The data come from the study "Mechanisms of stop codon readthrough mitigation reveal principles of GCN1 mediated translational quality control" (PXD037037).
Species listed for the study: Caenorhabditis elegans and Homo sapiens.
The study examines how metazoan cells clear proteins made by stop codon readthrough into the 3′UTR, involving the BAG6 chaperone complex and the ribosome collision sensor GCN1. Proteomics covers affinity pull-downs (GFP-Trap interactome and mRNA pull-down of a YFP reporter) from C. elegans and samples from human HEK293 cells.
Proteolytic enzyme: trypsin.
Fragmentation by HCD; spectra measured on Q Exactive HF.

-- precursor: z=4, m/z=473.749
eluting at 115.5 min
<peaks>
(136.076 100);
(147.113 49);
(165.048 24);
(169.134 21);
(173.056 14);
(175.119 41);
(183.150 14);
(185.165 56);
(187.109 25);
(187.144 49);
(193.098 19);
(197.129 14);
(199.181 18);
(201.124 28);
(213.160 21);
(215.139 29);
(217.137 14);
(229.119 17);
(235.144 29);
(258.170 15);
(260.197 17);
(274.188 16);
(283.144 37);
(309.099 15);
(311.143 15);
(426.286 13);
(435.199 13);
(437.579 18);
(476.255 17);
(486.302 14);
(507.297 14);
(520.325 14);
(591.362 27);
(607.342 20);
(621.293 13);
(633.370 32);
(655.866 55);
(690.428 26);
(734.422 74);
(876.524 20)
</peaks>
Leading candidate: GDFYVPAEHK(cm)VAFVVR - fair, 75%
Ion assignments: 136.08 is Imm-Y; 173.06 is b2; 175.12 is y1; 274.19 is y2; 435.20 is int PAEH; 437.58 is y11³⁺; 507.30 is y8²⁺; 520.33 is y4; 591.36 is y5; 607.34 is y10²⁺; 655.87 is y11²⁺; 690.43 is y6; 876.52 is y7